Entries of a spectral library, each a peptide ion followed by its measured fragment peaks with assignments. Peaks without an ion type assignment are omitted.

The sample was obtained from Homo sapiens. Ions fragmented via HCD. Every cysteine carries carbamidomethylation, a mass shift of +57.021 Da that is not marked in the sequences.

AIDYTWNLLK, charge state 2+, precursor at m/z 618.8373
130.087 0.05 (y1-NH3)
136.077 0.08 (immonium Y)
147.114 0.04 (y1)
157.135 1.00 (a2)
185.130 0.34 (b2)
300.158 0.17 (b3)
301.134 0.04 (internal WN)
373.284 0.05 (y3)
487.332 0.06 (y4)
673.406 0.21 (y5)
774.457 0.28 (y6)
937.527 0.19 (y7)
1052.555 0.55 (y8)
How sure: confident, 99%

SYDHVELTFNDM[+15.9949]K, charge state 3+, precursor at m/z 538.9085
102.055 0.33 (immonium E)
110.072 0.32 (immonium H)
120.081 1.00 (immonium F)
129.102 0.54 (y1-H2O)
130.086 0.25 (y1-NH3)
136.076 0.57 (immonium Y)
147.113 0.41 (y1)
197.129 0.17 (internal LT-H2O)
201.124 0.17 (internal VE-CO)
215.139 0.17 (internal LT)
223.108 0.68 (a2)
229.118 0.10 (internal VE)
230.150 0.15 (y2-CH4SO)
237.136 0.14 (internal HV)
251.101 0.09 (b2)
253.093 0.26 (internal DH)
294.148 0.36 (y2)
352.161 0.18 (internal DHV)
409.173 0.13 (y3)
459.220 0.21 (y4-CH4SO)
475.195 0.09 (a4)
481.204 0.12 (internal DHVE)
503.187 0.18 (b4)
523.217 0.36 (y4)
574.262 0.13 (a5)
602.258 0.22 (b5)
606.288 0.26 (y5-CH4SO)
670.287 0.37 (y5)
707.336 0.17 (y6-CH4SO)
731.299 0.53 (b6)
771.332 0.18 (y6)
844.384 0.19 (b7)
927.418 0.09 (b8-H2O)
How sure: confident, 99%

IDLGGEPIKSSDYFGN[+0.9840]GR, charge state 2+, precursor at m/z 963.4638
120.081 0.17 (immonium F)
136.076 0.23 (immonium Y)
175.119 0.15 (y1)
183.149 0.16 (internal PI-CO)
187.071 0.14 (internal GE)
211.144 0.10 (internal PI)
229.118 0.17 (b2)
232.140 1.00 (y2)
244.092 0.10 (internal GGE)
339.239 0.19 (internal PIK)
347.168 0.11 (y3)
357.176 0.10 (internal LGGE)
566.258 0.10 (y10^2)
585.287 0.11 (b6)
671.324 0.28 (y12^2)
714.319 0.30 (y6)
792.867 0.11 (y15^2)
849.408 0.54 (y16^2)
954.452 0.12 (parent-H2O^2)
1003.410 0.34 (y9)
1131.509 0.29 (y10)
1212.611 0.11 (b12)
1341.641 0.59 (y12)
1694.798 0.10 (b16)
How sure: confident, 99%

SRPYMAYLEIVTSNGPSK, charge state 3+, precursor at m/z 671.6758
129.102 0.21 (y1-H2O)
136.076 1.00 (immonium Y)
147.113 0.13 (y1)
215.139 0.13 (internal LE-CO)
227.114 0.14 (b2-NH3)
243.135 0.18 (internal LE)
331.197 0.31 (y3)
388.219 0.40 (y4)
502.263 0.22 (y5)
589.294 0.37 (y6)
635.296 0.11 (b5)
678.339 0.15 (a6)
690.341 0.77 (y7)
706.333 0.59 (b6)
789.409 0.59 (y8)
841.401 0.27 (a7)
869.397 0.81 (b7)
902.493 0.25 (y9)
954.481 0.14 (y17-H2O^2)
982.480 0.26 (b8)
1031.536 0.10 (y10)
1083.525 0.19 (a9)
1111.522 0.89 (b9)
How sure: confident, 99%